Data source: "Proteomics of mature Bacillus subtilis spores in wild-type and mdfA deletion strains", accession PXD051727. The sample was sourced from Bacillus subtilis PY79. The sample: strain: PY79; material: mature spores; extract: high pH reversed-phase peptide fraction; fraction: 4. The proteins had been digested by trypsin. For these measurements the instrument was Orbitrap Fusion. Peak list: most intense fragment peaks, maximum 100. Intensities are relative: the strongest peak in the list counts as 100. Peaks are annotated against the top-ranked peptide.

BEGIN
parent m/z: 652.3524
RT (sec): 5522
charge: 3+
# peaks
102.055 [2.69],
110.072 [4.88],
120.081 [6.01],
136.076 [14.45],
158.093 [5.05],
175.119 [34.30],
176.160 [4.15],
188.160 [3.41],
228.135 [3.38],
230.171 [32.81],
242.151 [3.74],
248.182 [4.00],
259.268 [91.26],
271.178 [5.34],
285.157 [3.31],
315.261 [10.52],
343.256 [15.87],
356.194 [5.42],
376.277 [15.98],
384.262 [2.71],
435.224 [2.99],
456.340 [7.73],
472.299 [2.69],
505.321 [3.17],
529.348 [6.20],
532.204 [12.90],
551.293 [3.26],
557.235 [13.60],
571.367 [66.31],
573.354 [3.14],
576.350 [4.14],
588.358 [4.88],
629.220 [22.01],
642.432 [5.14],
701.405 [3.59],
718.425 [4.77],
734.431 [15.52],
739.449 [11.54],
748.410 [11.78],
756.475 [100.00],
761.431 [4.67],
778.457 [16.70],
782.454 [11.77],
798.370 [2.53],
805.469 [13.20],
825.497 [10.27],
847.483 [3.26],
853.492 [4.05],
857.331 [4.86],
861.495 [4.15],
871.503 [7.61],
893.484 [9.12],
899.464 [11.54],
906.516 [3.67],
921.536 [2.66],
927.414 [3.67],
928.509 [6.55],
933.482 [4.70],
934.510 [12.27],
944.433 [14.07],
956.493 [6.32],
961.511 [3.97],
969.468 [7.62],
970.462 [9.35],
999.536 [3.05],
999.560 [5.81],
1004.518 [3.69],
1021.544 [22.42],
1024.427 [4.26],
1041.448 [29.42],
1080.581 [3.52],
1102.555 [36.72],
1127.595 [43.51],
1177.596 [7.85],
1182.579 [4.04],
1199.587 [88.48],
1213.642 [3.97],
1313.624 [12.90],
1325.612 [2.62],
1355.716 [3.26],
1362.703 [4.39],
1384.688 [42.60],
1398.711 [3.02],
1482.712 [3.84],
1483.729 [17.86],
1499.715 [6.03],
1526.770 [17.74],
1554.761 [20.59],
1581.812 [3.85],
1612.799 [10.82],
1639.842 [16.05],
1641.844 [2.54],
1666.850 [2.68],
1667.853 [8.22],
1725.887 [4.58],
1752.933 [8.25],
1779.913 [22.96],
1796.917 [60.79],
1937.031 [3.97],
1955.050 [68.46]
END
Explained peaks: 136.076 imm(Y), 158.093 y(1)-NH3, 175.119 y(1), 228.135 int NI, 230.171 whole tag, 242.151 int IGA, 271.178 y(2)-NH3, 285.157 int NIG, 315.261 a(1), 343.256 b(1), 356.194 int NIGA, 384.262 y(3)-NH3, 456.340 b(2), 529.348 y(5), 571.367 b(3), 642.432 y(6), 734.431 b(4), 739.449 y(7)-NH3, 756.475 y(7), 805.469 b(5), 853.492 y(8)-H2O, 871.503 y(8), 956.493 b(6), 999.560 y(10), 1199.587 b(9), 1313.624 b(10), 1384.688 y(13), 1483.729 b(12), 1499.715 y(14), 1526.770 a(13), 1554.761 b(13), 1612.799 y(15), 1667.853 b(14), 1955.050 prec
Matches: {"(tmt)-LLDYAEAGDNIGALLR plus a sodium ion in place of a proton (+21.982 Da), site not determined": 0.90}
Measured neutral mass: 1954.035 Da